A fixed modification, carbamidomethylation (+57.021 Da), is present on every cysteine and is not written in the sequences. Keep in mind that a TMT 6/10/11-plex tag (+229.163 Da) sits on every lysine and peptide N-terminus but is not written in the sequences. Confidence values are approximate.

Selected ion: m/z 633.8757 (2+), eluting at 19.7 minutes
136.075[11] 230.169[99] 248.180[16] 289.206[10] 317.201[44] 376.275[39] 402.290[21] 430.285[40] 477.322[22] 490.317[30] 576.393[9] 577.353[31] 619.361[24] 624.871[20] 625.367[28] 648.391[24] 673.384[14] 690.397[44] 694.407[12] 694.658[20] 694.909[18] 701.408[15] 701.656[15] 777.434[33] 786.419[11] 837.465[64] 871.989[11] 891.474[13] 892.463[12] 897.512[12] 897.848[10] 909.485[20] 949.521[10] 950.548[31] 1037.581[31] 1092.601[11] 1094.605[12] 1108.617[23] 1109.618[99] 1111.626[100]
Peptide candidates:
* SIFAENK - 99%
Modified residues: only the fixed ones
Formula: C52[13C]8H97N11[15N]2O16
Calculated mass: 1265.7385 Da
Share of listed intensity explained: 54%
Bonds covered: 6 of 6
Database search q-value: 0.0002
Protein: Putative oxysterol-binding protein (CTHT_0014900, G0S1U9)
Location: 245-251
Organism: Chaetomium thermophilum
Measured neutral mass: 1265.737 Da
Order not fixed by the main ion series: none
Annotation: 230.169 tag ion, 289.206 a1, 317.201 b1, 376.275 y1, 402.290 a2, 430.285 b2, 490.317 y2, 577.353 b3, 619.361 y3, 624.871 p-H2O(2+), 625.367 p-NH3(2+), 648.391 b4, 690.397 y4, 777.434 b5, 837.465 y5, 891.474 b6, 950.548 y6

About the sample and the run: This sample is of Thermochaetoides thermophila origin. Experimental condition: strain: CGMCC 3.17990; material: mycelium; medium: CCM medium; time: 3 days growth; temperature: 30, 50 and 55 °C mixed in one TMT set; fraction: 10. The sample was digested using trypsin. Tandem mass spectra were obtained on Q Exactive Plus by means of HCD fragmentation.